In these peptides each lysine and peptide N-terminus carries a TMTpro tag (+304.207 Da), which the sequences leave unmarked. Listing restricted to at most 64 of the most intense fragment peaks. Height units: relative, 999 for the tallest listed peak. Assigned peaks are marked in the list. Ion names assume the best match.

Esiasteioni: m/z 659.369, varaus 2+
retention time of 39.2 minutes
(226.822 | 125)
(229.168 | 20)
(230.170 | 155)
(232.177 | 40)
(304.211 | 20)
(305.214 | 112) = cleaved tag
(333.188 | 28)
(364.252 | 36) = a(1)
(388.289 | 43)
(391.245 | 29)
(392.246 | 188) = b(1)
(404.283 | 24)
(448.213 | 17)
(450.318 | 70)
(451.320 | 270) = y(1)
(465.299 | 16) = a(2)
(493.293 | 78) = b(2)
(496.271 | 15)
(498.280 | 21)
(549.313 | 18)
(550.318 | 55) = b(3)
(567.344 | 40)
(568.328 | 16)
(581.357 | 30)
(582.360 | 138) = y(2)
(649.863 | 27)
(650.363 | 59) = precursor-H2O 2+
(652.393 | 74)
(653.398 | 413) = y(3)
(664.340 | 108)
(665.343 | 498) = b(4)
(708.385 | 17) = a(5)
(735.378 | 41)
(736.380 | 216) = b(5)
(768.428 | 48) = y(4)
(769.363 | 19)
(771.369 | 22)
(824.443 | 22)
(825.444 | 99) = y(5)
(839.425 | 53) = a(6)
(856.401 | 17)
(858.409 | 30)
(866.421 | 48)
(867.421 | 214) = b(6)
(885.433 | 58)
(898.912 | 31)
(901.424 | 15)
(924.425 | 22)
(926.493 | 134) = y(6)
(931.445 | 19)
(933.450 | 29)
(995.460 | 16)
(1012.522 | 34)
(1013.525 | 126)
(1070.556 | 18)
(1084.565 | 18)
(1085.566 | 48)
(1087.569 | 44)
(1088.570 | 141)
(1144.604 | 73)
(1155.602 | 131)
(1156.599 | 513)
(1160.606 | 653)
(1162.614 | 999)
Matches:
1. STGDAMK | 99%
Mods: only the fixed ones; Chemical formula: C43[13C]14H98N10[15N]4O18S; Calculated monoisotopic mass: 1316.7255 Da; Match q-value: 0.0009; Observed mass: 1316.723 Da

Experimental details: Digestion protease: trypsin. MS instrument: Orbitrap Fusion Lumos.